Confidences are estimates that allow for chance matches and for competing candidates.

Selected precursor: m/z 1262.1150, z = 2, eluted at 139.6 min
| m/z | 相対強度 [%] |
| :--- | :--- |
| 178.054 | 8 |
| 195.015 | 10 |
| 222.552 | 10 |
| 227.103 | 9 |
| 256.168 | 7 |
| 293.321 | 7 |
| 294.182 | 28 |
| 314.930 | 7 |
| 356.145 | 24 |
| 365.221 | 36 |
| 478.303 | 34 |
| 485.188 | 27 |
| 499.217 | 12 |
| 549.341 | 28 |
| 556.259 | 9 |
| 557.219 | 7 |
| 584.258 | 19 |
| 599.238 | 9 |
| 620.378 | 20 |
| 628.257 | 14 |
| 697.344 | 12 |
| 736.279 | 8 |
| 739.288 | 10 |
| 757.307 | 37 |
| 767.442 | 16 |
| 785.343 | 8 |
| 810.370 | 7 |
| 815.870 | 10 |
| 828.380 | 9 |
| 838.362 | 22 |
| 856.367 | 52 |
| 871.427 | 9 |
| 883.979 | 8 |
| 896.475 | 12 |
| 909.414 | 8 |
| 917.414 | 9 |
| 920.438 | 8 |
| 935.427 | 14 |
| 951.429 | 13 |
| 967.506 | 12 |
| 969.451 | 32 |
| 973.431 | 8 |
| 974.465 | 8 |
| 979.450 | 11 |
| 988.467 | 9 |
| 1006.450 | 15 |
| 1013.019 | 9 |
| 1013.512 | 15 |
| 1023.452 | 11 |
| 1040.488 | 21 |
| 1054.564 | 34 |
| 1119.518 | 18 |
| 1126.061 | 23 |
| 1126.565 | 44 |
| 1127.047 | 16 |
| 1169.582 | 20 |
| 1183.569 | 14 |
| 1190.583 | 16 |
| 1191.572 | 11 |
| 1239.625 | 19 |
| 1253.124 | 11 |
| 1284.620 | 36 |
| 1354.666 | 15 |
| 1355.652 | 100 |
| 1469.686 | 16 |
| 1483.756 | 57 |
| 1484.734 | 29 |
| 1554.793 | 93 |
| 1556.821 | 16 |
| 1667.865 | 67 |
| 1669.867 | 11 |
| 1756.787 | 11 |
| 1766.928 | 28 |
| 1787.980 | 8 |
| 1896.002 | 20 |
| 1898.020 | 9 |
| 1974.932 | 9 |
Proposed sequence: ASNPEEEVIAKADDSAEFAALAFK
Match confidence: confident, 99%
PTMs: none
Elemental formula: C111H171N27O40
Calculated mass: 2522.2177 Da
Precursor error: -0.9 ppm
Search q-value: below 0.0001
Assignments: 294.182 y2; 365.221 y3; 478.303 y4; 549.341 y5; 620.378 y6; 767.442 y7; 896.475 y8; 967.506 y9; 1054.564 y10; 1169.582 y11; 1284.620 y12; 1355.652 y13; 1483.756 y14; 1554.793 y15; 1667.865 y16; 1766.928 y17; 883.979 y17^2; 1896.002 y18; 1013.019 y19^2; 1126.061 y21^2; 499.217 b5; 628.257 b6; 757.307 b7; 856.367 b8; 969.451 b9; 1040.488 b10; 1239.625 b12; 1354.666 b13; 1469.686 b14; 1756.787 b17; 1023.452 b20^2; 739.288 b7-18; 838.362 b8-18; 951.429 b9-18; 979.450 b19-17^2; 828.380 a8; 1253.124 parent-18^2; 227.103 internal PE; 256.168 internal AAL; 356.145 internal PEE; 485.188 internal PEEE; 584.258 internal PEEEV; 697.344 internal PEEEVI; 1013.512 y19^2+i; 1126.565 y21^2+i

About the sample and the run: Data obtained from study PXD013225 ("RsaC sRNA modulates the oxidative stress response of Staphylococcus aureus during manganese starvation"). Sample species: Staphylococcus aureus. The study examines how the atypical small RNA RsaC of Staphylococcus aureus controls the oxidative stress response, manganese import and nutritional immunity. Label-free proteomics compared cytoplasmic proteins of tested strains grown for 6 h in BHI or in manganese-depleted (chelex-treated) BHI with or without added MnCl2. Protease for the digest: trypsin.